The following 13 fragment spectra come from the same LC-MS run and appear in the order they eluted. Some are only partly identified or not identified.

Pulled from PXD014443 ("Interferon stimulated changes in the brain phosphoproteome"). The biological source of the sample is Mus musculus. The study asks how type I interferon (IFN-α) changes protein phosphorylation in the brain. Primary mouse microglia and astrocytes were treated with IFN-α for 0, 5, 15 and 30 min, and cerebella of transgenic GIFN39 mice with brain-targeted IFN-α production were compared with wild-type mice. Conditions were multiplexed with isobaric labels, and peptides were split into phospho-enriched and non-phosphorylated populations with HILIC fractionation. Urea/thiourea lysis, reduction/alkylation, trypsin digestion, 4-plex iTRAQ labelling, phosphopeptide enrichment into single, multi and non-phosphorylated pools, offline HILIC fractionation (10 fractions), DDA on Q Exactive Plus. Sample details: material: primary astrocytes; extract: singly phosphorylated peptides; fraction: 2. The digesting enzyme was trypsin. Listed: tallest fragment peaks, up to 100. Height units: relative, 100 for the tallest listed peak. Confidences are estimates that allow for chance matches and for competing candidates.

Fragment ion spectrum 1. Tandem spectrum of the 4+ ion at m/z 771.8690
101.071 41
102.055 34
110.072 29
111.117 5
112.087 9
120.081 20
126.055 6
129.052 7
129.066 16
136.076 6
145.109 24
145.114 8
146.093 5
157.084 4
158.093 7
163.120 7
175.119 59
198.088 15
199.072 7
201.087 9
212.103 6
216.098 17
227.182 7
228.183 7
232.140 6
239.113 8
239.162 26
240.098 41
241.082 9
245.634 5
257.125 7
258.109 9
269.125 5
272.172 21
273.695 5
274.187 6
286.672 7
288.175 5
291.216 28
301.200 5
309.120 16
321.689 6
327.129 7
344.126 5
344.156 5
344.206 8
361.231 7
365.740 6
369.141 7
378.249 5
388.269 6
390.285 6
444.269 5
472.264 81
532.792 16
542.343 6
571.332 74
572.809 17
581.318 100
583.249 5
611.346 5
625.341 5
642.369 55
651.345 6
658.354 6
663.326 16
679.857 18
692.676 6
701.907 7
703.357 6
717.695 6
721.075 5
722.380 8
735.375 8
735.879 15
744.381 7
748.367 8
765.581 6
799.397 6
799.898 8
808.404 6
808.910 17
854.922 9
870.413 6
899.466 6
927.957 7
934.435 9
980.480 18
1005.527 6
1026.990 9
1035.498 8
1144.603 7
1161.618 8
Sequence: [+144.1021]-AQQVAEQQSQQEQGGT[+79.9663]PPAPHSPFRR with an M+1 precursor
Posterior probability: 90%
Not ruled out: none found
Fragment matches:
101.071,Q immonium
102.055,E immonium
110.072,H immonium
112.087,R-NH3 immonium
120.081,F immonium
145.109,tag ion
158.093,y1-NH3
175.119,y1
198.088,int QS-H2O
201.087,int AE
216.098,int QS
240.098,int EQ-H2O
257.125,int QQ
258.109,int EQ
288.175,y4++
344.156,int QQS
344.206,b2
444.269,a3
472.264,b3
532.792,y9++
571.332,b4
572.809,y10-NH3++
581.318,y10++
625.341,b5-NH3
642.369,b5
651.345,y12-H3PO4++
679.857,y13-H3PO4++
808.404,y15-H3PO4++
808.910,y15-H3PO4++ iso1
899.466,b7
1144.603,y10-NH3
1161.618,y10

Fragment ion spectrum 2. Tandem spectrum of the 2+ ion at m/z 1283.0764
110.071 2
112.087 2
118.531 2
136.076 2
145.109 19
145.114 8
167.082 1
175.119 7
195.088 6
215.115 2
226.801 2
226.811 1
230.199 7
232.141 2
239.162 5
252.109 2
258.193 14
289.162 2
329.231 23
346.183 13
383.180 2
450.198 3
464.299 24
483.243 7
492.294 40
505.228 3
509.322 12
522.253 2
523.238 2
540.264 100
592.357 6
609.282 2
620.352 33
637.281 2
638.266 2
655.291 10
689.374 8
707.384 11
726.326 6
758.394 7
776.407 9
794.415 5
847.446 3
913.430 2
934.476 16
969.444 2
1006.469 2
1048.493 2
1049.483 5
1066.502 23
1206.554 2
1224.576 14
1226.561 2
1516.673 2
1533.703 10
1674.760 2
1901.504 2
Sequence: [+144.1021]-IAYQSSAS[+79.9663]PPDSAPGSVAN[+0.9840]GHGGGR
Posterior probability: 90%
Not ruled out: none found
Fragment matches:
110.071,H immonium
112.087,R-NH3 immonium
136.076,Y immonium
145.109,tag ion
175.119,y1
195.088,int GH
215.115,y2-NH3
230.199,a1
232.141,y2
252.109,int GHG
258.193,b1
289.162,y3
329.231,b2
346.183,y4
450.198,int AYQS
464.299,a3
483.243,y5
492.294,b3
523.238,y6-NH3
540.264,y6
592.357,a4
620.352,b4
638.266,y7-NH3
655.291,y7
689.374,b5-H2O
707.384,b5
726.326,y8
776.407,b6-H2O
794.415,b6
847.446,b7-H2O
934.476,b8-H3PO4
969.444,y11
1048.493,y12-H2O
1049.483,y12-NH3
1066.502,y12
1206.554,y14-H2O
1224.576,y14
1226.561,b10
1516.673,y17-NH3
1533.703,y17

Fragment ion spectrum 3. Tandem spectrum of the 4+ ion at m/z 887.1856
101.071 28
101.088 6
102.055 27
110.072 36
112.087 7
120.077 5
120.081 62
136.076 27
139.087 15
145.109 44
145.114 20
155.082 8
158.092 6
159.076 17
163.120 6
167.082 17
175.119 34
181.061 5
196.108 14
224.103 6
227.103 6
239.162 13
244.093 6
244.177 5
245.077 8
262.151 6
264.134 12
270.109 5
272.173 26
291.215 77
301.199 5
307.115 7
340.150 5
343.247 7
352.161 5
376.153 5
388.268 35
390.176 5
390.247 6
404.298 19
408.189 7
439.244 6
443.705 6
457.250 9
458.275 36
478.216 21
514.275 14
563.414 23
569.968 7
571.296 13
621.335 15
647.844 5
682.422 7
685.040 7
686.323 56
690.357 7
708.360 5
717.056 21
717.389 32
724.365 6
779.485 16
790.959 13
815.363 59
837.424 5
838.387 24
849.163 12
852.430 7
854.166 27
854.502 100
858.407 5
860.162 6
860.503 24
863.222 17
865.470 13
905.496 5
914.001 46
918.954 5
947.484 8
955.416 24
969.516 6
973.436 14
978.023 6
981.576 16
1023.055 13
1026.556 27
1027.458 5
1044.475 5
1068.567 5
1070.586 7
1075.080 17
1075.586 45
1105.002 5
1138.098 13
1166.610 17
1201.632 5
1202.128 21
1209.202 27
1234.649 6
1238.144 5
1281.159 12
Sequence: [+144.1021]-GPGTGGDEASAAGGS[+79.9663]PPQPPRLEYYESEK[+144.1021]K[+144.1021] with an M+1 precursor
Posterior probability: 99%
Not ruled out: none found
Fragment matches:
101.071,Q immonium
102.055,E immonium
112.087,R-NH3 immonium
136.076,Y immonium
145.109,tag ion
291.215,y1
390.247,y4++
439.244,b4-H2O
457.250,b4
514.275,b5
563.414,y2
571.296,b6
686.323,b7
717.056,y15+++
717.389,y15+++ iso1
779.485,y4
815.363,b8
865.470,y11++
905.496,y12-NH3++
914.001,y12++
955.416,b10-H2O
969.516,y13-NH3++
973.436,b10
978.023,y13++
1026.556,y14++
1044.475,b11
1075.080,y15++
1075.586,y15++ iso1
1138.098,y17-H3PO4++
1166.610,y18-H3PO4++
1202.128,y19-H3PO4++
1234.649,y7
1281.159,y21-H3PO4++

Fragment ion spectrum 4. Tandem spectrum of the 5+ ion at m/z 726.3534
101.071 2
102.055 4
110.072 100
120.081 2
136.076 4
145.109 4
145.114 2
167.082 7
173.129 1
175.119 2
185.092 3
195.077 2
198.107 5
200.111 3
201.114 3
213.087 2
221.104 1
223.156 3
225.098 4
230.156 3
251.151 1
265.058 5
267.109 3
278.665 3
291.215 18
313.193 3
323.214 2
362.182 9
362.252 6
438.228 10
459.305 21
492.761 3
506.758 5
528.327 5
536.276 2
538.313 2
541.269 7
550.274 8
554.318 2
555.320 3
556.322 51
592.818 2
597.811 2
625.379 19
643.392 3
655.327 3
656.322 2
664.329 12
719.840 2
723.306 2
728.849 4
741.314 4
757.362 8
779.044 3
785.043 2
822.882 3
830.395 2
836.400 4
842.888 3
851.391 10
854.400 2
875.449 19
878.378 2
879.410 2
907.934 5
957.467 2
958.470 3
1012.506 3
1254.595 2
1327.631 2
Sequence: [+144.1021]-RPFTNDHSLDEGMGLVHSNTATEHIPS[+79.9663]PAK[+144.1021] with an M+1 precursor
Posterior probability: 99%
Not ruled out: none found
Fragment matches:
102.055,E immonium
110.072,H immonium
120.081,F immonium
145.109,tag ion
223.156,int HI-CO
225.098,int HS
230.156,y3++
251.151,int HI
265.058,int PS[+79.9663]
267.109,int EH
291.215,y1
313.193,y5-H3PO4++
362.182,y5++
362.252,y2
438.228,b6++
459.305,y3
506.758,b7++
528.327,y4-H3PO4
541.269,b8-H2O++
550.274,b8++
597.811,b9-H2O++
625.379,y5-H3PO4
655.327,b10-H2O++
664.329,b10++
719.840,b11-H2O++
728.849,b11++
757.362,b12++
785.043,b20+++
822.882,b13++
851.391,b14++
875.449,b6
907.934,b15++
957.467,b16++
1012.506,b7
1254.595,b22-NH3++

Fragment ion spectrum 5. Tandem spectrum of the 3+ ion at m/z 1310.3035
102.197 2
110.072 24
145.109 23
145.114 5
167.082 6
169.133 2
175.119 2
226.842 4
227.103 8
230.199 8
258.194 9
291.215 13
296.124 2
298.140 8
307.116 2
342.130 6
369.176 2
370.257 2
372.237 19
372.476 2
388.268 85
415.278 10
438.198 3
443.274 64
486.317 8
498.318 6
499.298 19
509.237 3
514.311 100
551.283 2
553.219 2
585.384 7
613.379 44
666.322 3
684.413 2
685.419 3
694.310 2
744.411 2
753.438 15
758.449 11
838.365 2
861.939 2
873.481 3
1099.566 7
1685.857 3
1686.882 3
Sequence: [+144.1021]-INAAVAS[+79.9663]PEAASNQPEAASTHPVTTSTPEDLEQPK[+144.1021] with an M+2 precursor
Posterior probability: 70%
Not ruled out: [+144.1021]-INAAVAS[+79.9663]PEAASN[+0.9840]QPEAASTHPVTTSTPEDLEQPK[+144.1021] with an M+1 precursor (prob. 10%)
Fragment matches for the first candidate:
110.072,H immonium
145.109,tag ion
227.103,int PE
230.199,a1
258.194,b1
291.215,y1
298.140,int PEA
342.130,int PED
369.176,int PEAA
370.257,y2-H2O
372.237,b2
388.268,y2
415.278,a3
443.274,b3
486.317,a4
498.318,y3-H2O
499.298,y3-NH3
514.311,b4
585.384,a5
613.379,b5
684.413,b6
685.419,b6 iso1
753.438,b7-H3PO4
758.449,y5
873.481,y6
1099.566,y8
1685.857,y14

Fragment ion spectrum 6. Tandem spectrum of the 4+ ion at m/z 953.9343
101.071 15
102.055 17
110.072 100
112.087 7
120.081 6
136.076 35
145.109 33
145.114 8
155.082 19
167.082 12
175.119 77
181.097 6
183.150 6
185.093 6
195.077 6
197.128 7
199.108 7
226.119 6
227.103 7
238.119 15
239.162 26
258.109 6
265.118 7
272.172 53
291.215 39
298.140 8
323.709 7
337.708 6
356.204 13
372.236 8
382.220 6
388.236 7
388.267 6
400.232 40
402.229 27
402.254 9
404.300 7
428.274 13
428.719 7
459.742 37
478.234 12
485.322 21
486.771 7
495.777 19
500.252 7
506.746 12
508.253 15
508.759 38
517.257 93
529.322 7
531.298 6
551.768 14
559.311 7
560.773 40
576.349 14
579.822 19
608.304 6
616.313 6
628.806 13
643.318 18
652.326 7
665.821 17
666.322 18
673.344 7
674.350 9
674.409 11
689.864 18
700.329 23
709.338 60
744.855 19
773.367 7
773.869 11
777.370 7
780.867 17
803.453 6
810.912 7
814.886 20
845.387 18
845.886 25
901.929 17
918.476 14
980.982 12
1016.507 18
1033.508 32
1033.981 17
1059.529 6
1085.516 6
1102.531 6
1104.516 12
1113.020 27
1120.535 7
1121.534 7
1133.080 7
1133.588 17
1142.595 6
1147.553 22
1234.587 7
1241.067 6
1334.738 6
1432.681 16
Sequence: [+144.1021]-K[+144.1021]QEEDDSLS[+79.9663]DAGTYTIETEAQDQEVEEARR with an M+2 precursor
Posterior probability: 90%
Not ruled out: [+144.1021]-K[+144.1021]QEEDDS[+79.9663]LSDAGTYTIETEAQDQEVEEARR with an M+2 precursor (prob. 10%)
Fragment matches for the first candidate:
101.071,Q immonium
102.055,E immonium
112.087,R-NH3 immonium
136.076,Y immonium
145.109,tag ion
175.119,y1
258.109,int QE
265.118,int TY
337.708,b3++
402.229,b4++
402.254,y3
459.742,b5++
500.252,y8-NH3++
508.253,b6-H2O++
508.759,y8++
517.257,b6++
531.298,y4
551.768,b7-H2O++
560.773,b7++
608.304,b8-H2O++
643.318,y5-NH3
665.821,y11++
666.322,y11++ iso1
674.409,b3
709.338,b10-H3PO4++
744.855,b11-H3PO4++
773.367,b12-H3PO4++
773.869,b12-H3PO4++ iso1
780.867,y13++
803.453,b4
845.387,y14++
845.886,y14++ iso1
901.929,y15++
918.476,b5
1016.507,y8
1033.508,b6
1033.981,y17++
1102.531,b7-H2O
1104.516,y19-NH3++
1113.020,y19++
1120.535,b7
1121.534,b7 iso1

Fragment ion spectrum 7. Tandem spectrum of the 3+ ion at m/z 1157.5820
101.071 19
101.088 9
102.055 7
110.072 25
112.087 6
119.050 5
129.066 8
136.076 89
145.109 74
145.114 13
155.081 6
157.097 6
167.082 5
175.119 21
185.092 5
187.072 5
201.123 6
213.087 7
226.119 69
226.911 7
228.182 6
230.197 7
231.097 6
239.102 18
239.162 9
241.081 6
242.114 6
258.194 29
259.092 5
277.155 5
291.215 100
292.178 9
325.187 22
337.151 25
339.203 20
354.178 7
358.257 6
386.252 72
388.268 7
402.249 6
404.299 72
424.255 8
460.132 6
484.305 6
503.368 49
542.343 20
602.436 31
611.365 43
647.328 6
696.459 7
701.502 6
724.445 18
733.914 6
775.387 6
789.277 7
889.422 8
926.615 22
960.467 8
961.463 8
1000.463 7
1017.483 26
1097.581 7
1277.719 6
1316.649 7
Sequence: [+144.1021]-IQPQLPDEDGNHS[+79.9663]DK[+144.1021]EDEQPQVVVLK[+144.1021] with an M+1 precursor
Posterior probability: 80%
Not ruled out: [+144.1021]-IQPQLPDEDGN[+0.9840]HS[+79.9663]DK[+144.1021]EDEQPQVVVLK[+144.1021] (prob. 5%)
Fragment matches for the first candidate:
101.071,Q immonium
102.055,E immonium
110.072,H immonium
145.109,tag ion
185.092,int PD-CO
213.087,int PD
226.119,int QP
230.197,a1
258.194,b1
291.215,y1
325.187,int PQV
339.203,int PQL
354.178,int QPQ
358.257,a2
386.252,b2
402.249,int K[+144.1021]E
404.299,y2
424.255,int PQVV
503.368,y3
602.436,y4
611.365,b4
701.502,y5
724.445,b5
926.615,y7

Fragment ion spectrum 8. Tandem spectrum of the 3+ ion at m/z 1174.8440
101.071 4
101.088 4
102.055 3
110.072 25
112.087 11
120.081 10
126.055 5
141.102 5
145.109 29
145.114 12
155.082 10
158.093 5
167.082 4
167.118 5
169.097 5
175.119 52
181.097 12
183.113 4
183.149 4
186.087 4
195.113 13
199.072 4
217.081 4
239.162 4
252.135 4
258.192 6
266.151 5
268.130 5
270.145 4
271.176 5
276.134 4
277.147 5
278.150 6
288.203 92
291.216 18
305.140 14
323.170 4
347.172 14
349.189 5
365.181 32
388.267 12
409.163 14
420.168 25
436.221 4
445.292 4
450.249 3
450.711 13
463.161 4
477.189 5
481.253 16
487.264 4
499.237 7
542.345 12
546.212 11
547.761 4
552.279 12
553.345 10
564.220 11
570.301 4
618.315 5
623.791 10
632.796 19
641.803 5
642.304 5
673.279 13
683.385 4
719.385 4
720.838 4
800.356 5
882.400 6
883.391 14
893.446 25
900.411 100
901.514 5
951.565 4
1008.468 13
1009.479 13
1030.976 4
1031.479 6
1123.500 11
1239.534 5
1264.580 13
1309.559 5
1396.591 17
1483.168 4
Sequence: [+144.1021]-C[+57.0215]DGSPRT[+79.9663]PPST[+79.9663]PPATANLSADDDFQNTDLR with an M+2 precursor
Posterior probability: 45%
Not ruled out: [+144.1021]-C[+57.0215]DGSPRT[+79.9663]PPSTPPAT[+79.9663]ANLSADDDFQNTDLR with an M+2 precursor (prob. 30%); [+144.1021]-C[+57.0215]DGSPRT[+79.9663]PPS[+79.9663]TPPATANLSADDDFQNTDLR with an M+2 precursor (prob. 10%)
Fragment matches for the first candidate:
101.071,Q immonium
112.087,R-NH3 immonium
120.081,F immonium
141.102,int PA-CO
145.109,tag ion
158.093,y1-NH3
167.118,int PP-CO
169.097,int PA
175.119,y1
186.087,int AN
195.113,int PP
199.072,int TD-H2O
217.081,int TD
252.135,int PAT-H2O
266.151,int PPA
270.145,int PAT
271.176,y2-NH3
276.134,int FQ
277.147,a1
288.203,y2
305.140,b1
365.181,y6-NH3++
420.168,b2
450.711,b7-H3PO4++
463.161,int T[+79.9663]PPS
477.189,b3
499.237,b8-H3PO4++
546.212,b4-H2O
547.761,b9-H3PO4++
552.279,int PPATAN
564.220,b4
618.315,y5
800.356,b6-NH3
893.446,y7
900.411,b7-H3PO4
1008.468,y8
1009.479,y8 iso1
1030.976,y19++
1031.479,y19++ iso1
1123.500,y9
1309.559,y11
1396.591,y12

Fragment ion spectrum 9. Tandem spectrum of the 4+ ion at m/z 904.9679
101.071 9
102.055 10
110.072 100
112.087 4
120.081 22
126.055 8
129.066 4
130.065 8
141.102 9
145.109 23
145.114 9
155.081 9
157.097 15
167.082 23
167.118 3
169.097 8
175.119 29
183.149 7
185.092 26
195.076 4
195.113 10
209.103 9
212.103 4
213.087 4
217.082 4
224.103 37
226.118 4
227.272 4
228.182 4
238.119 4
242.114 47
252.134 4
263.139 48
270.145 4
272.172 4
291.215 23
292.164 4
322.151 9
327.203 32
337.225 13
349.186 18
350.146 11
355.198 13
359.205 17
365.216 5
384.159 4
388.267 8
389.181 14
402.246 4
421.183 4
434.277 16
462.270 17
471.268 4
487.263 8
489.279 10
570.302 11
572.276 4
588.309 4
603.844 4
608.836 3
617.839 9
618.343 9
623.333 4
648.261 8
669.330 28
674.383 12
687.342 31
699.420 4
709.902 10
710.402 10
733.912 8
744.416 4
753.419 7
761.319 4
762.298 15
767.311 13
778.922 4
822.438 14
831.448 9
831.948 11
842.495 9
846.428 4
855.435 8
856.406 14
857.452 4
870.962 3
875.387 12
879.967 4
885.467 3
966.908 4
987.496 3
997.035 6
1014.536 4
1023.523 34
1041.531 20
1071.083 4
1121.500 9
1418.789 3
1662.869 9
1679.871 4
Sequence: [+144.1021]-RLNNLSPASHLASSSPPPGLPSGLPSGLPSGS[+79.9663]PSR with an M+1 precursor
Posterior probability: 55%
Not ruled out: [+144.1021]-RLNNLSPASHLASSS[+79.9663]PPPGLPSGLPSGLPSGSPSR with an M+1 precursor (prob. 15%); [+144.1021]-RLNNLSPASHLASSSPPPGLPSGLPSGLPS[+79.9663]GSPSR with an M+1 precursor (prob. 5%); [+144.1021]-RLNNLSPASHLASS[+79.9663]SPPPGLPSGLPSGLPSGSPSR with an M+1 precursor (prob. 5%)
Fragment matches for the first candidate:
110.072,H immonium
112.087,R-NH3 immonium
145.109,tag ion
175.119,y1
224.103,int PSG-H2O
242.114,int PSG
252.134,int PPG
292.164,int PPP
349.186,int PPPG
355.198,int GLPS
359.205,y3
365.216,int PPGL
384.159,y7++
462.270,int PPPGL
572.276,y6-H3PO4
608.836,b10-H2O++
617.839,b10++
618.343,b10++ iso1
669.330,y7-H3PO4
674.383,b11++
709.902,b12++
710.402,b12++ iso1
744.416,b13-H2O++
753.419,b13++
767.311,y7
831.448,b15-H2O++
831.948,b15-NH3++
842.495,b6
879.967,b16-H2O++
1014.536,b19++
1023.523,y11-H3PO4
1071.083,b20++
1121.500,y11
1418.789,b12
1662.869,b15-NH3
1679.871,b15

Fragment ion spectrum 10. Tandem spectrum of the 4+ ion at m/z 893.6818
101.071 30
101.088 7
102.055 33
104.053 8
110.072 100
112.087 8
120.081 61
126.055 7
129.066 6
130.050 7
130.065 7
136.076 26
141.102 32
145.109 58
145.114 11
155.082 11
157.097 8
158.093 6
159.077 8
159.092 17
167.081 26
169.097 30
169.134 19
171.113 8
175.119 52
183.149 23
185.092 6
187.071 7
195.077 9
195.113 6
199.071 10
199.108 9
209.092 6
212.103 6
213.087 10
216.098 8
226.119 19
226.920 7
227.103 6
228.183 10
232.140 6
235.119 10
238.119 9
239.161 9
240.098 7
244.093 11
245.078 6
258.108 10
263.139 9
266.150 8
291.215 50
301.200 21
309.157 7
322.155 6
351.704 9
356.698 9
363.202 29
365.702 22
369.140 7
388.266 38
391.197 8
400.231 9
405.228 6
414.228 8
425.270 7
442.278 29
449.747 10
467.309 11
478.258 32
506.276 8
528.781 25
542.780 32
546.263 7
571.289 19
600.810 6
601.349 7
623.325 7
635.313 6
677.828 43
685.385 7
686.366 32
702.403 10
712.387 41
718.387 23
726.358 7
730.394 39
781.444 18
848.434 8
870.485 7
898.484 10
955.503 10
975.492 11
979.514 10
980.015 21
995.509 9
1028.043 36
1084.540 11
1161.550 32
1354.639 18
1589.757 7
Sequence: [+144.1021]-SRSPGTPAGEGSGS[+79.9663]PPK[+144.1021]WQIGEQEFEALM[+15.9949]R with an M+1 precursor
Posterior probability: 80%
Not ruled out: [+144.1021]-SRSPGTPAGEGS[+79.9663]GSPPK[+144.1021]WQIGEQEFEALM[+15.9949]R with an M+1 precursor (prob. 10%)
Fragment matches for the first candidate:
101.071,Q immonium
102.055,E immonium
104.053,M immonium
112.087,R-NH3 immonium
120.081,F immonium
145.109,tag ion
158.093,y1-NH3
159.092,W immonium
175.119,y1
226.119,int PAG
232.140,b1
240.098,int AGE-H2O
244.093,int GEG
258.108,int AGE
309.157,y5-H2O++
322.155,y2
356.698,b6-H2O++
365.702,b6++
405.228,b7-H2O++
414.228,b7++
442.278,y4-CH4SO
449.747,b8++
467.309,int PPK[+144.1021]
478.258,b9++
506.276,y4
542.780,b10++
571.289,b11++
635.313,y5
677.828,b14-H3PO4++
702.403,a6
712.387,b6-H2O
718.387,y6-CH4SO
726.358,b15-H3PO4++
730.394,b6
781.444,int PPK[+144.1021]WQ
870.485,a8
898.484,b8
955.503,b9
975.492,y8-CH4SO
1084.540,b10
1161.550,y10-CH4SO
1354.639,b14-H3PO4

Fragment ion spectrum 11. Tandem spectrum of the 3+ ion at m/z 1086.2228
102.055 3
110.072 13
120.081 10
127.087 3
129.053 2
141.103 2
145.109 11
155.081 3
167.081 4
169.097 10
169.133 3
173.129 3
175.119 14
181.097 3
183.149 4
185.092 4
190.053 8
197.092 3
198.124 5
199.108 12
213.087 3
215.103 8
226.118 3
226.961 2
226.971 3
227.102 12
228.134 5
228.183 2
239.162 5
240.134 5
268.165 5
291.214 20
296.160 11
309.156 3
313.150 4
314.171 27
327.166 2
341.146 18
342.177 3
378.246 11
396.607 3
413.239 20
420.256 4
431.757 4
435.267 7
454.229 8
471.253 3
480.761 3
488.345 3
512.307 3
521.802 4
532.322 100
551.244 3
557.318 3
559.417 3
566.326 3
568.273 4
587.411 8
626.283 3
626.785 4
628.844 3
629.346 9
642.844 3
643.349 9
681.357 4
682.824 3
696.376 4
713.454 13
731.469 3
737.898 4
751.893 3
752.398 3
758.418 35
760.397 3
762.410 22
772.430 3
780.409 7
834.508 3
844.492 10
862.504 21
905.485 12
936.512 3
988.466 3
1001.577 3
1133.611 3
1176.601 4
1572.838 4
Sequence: [+144.1021]-K[+144.1021]AVGSMPT[+79.9663]AGSAGSVPENLNLFPEPGSK[+144.1021] with an M+2 precursor
Posterior probability: 55%
Not ruled out: [+144.1021]-K[+144.1021]AVGSMPTAGS[+79.9663]AGSVPENLNLFPEPGSK[+144.1021] with an M+2 precursor (prob. 15%); [+144.1021]-K[+144.1021]AVGSMPTAGS[+79.9663]AGSVPENLN[+0.9840]LFPEPGSK[+144.1021] with an M+1 precursor (prob. 10%)
Fragment matches for the first candidate:
102.055,E immonium
120.081,F immonium
127.087,int PG-CO
145.109,tag ion
155.081,int PG
199.108,int PE-CO
227.102,int PE
228.134,int NL
291.214,y1
341.146,int PEN
342.177,int NLN
378.246,y2
431.757,b6++
435.267,y3
454.229,int PENL
488.345,b2
521.802,b8-H3PO4++
532.322,y4
557.318,b9-H3PO4++
559.417,a3
568.273,int PENLN
587.411,b3
629.346,b11-H3PO4++
643.349,y5-H2O
681.357,int PENLNL
713.454,b5-H2O
731.469,b5
758.418,y6
834.508,a6
844.492,b6-H2O
862.504,b6
905.485,y7

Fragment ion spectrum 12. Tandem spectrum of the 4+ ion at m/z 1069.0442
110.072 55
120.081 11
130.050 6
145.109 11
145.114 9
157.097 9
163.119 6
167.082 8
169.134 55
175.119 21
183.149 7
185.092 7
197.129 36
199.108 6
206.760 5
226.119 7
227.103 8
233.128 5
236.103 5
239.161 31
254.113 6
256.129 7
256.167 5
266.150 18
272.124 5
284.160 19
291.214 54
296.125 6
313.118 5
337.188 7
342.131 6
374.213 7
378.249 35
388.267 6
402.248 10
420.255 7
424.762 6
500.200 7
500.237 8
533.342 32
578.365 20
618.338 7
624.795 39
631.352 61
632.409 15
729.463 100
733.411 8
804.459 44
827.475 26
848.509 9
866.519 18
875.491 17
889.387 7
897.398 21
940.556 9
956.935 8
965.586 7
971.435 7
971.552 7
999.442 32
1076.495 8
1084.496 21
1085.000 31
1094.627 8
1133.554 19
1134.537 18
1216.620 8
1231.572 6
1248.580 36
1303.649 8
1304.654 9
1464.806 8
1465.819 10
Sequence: [+144.1021]-NRGTGFNQNN[+0.9840]GTGSENFGLGVVPVSASPSSVEVHPVLEK[+144.1021] with an M+2 precursor
Posterior probability: 60%
Not ruled out: [+144.1021]-N[+0.9840]RGTGFNQNNGTGSENFGLGVVPVSASPSSVEVHPVLEK[+144.1021] with an M+2 precursor (prob. 20%); [+144.1021]-NRGTGFN[+0.9840]QNNGTGSENFGLGVVPVSASPSSVEVHPVLEK[+144.1021] with an M+2 precursor (prob. 5%); [+144.1021]-NRGTGFNQN[+0.9840]NGTGSENFGLGVVPVSASPSSVEVHPVLEK[+144.1021] with an M+2 precursor (prob. 5%)
Fragment matches for the first candidate:
110.072,H immonium
120.081,F immonium
145.109,tag ion
157.097,int GV
167.082,int SP-H2O
169.134,int VP-CO
185.092,int SP
197.129,int VP
254.113,int SPS-H2O
256.129,int ASP
256.167,int GVV
266.150,int PVS-H2O
272.124,int SPS
284.160,int PVS
291.214,y1
402.248,y2-H2O
420.255,y2
424.762,y6-H2O++
500.237,int PSSVE
533.342,y3
624.795,b10++
632.409,y4
729.463,y5
848.509,y6-H2O
866.519,y6
897.398,b16++
965.586,y7
999.442,b18++
1084.496,b20++
1085.000,b20++ iso1
1094.627,y8
1133.554,b9
1248.580,b10
1464.806,y12
1465.819,y12 iso1

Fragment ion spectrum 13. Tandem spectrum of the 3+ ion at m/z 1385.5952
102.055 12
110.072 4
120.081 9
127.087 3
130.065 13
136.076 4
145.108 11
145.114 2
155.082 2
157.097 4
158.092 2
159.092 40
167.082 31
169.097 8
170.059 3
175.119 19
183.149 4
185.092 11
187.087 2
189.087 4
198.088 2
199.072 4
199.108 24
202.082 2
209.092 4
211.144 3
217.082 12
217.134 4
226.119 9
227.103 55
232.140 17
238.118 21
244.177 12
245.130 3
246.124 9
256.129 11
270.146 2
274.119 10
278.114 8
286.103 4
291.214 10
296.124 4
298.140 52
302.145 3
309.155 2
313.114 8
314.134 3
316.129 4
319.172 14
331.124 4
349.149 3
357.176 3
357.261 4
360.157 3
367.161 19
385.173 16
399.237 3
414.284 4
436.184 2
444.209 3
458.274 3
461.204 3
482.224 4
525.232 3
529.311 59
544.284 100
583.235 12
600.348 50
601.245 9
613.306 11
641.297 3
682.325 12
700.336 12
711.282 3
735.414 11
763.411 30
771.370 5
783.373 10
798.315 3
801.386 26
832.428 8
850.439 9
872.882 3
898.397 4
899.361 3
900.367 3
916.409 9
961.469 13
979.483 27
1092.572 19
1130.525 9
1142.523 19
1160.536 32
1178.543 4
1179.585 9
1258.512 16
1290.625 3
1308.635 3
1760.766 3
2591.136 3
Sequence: [+144.1021]-VLGDAYSELSENSESWEPSAPEASSEPFDTSS[+79.9663]PQSGR with an M+1 precursor
Posterior probability: 75%
Not ruled out: [+144.1021]-VLGDAYSELSEN[+0.9840]SESWEPSAPEASSEPFDTSS[+79.9663]PQSGR (prob. 20%)
Fragment matches for the first candidate:
102.055,E immonium
120.081,F immonium
136.076,Y immonium
145.108,tag ion
157.097,int PS-CO
158.092,y1-NH3
159.092,W immonium
167.082,int PS-H2O
169.097,int AP
175.119,y1
185.092,int PS
189.087,int TS
199.072,int SE-H2O
199.108,int EP-CO
202.082,int NS
209.092,int EP-H2O
217.082,int SE
217.134,int PF-CO
226.119,int PQ
227.103,int EP
232.140,y2
238.118,int PSA-H2O
244.177,b1
245.130,int PF
246.124,int SW-CO
256.129,int PSA
274.119,int SW
296.124,int EPS-H2O
298.140,int APE
302.145,y3-NH3
313.114,int SEN-H2O
314.134,int EPS
316.129,int WE
319.172,y3
331.124,int SEN
357.176,int LGDA
357.261,b2
360.157,int PFD
385.173,int EPSA
414.284,b3
444.209,int LSEN
461.204,int SEPF
482.224,int PSAPE
529.311,b4
544.284,y5
600.348,b5
601.245,int PEASSE
613.306,y6-H3PO4
700.336,y7-H3PO4
711.282,y6
735.414,a6
763.411,b6
798.315,y7
801.386,y8-H3PO4
832.428,b7-H2O
850.439,b7
899.361,y8
900.367,y8 iso1
916.409,y9-H3PO4
961.469,b8-H2O
979.483,b8
1092.572,b9
1160.536,y11-H3PO4
1258.512,y11
1290.625,b11-H2O
1308.635,b11
1760.766,y17-H3PO4